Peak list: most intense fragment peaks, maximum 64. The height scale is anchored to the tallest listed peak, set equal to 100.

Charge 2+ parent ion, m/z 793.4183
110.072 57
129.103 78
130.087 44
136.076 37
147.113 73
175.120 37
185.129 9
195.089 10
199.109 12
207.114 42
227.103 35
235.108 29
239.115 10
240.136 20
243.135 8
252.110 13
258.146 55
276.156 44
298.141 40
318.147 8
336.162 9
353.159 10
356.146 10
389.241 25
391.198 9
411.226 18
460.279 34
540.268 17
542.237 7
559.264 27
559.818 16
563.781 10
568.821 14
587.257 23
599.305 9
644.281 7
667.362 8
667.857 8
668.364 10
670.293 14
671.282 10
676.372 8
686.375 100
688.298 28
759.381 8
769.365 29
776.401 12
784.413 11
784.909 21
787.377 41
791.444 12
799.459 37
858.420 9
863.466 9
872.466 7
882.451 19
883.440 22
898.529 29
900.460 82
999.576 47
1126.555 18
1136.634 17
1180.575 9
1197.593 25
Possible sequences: {"AYTNHTVLPEALEK": "99%"}
Modifications: none; Chemical formula: C71H112N18O23; Mass error: +4.6 ppm; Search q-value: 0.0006; Measured neutral mass: 1584.822 Da; Stretches of unproven order: A1-Y2, T3-N4, P9-E10
Fragment matches: [(686.38, "y6"), (900.46, "b8"), (129.10, "y1-H2O"), (147.11, "y1"), (110.07, "Imm-H"), (258.15, "y2-H2O"), (999.58, "y9"), (276.16, "y2"), (130.09, "y1-NH3"), (207.11, "a2"), (787.38, "b7"), (298.14, "internal PEA"), (136.08, "Imm-Y"), (799.46, "y7"), (227.10, "internal PE"), (460.28, "y4"), (235.11, "b2"), (898.53, "y8"), (769.37, "b7-H2O"), (559.26, "a5"), (1197.59, "b11"), (389.24, "y3"), (587.26, "b5"), (883.44, "b8-NH3"), (784.91, "prec-NH3²⁺"), (882.45, "b8-H2O"), (1126.56, "b10"), (411.23, "internal LPEA"), (1136.63, "y10"), (540.27, "internal PEALE"), (559.82, "y10-H2O²⁺"), (568.82, "y10²⁺"), (670.29, "b6-H2O"), (252.11, "internal NH"), (199.11, "internal PE-CO"), (784.41, "prec-H2O²⁺"), (353.16, "internal TNH"), (668.36, "y6-H2O"), (671.28, "b6-NH3"), (563.78, "b10²⁺"), (239.12, "internal HT"), (1180.58, "b11-NH3"), (599.31, "b11²⁺"), (185.13, "internal AL"), (667.86, "y12-NH3²⁺"), (759.38, "a7"), (243.14, "internal LE"), (676.37, "y12²⁺"), (667.36, "y12-H2O²⁺"), (318.15, "b3-H2O"), (872.47, "a8")]

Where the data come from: The proteins had been digested by trypsin. MS/MS fragmentation: HCD.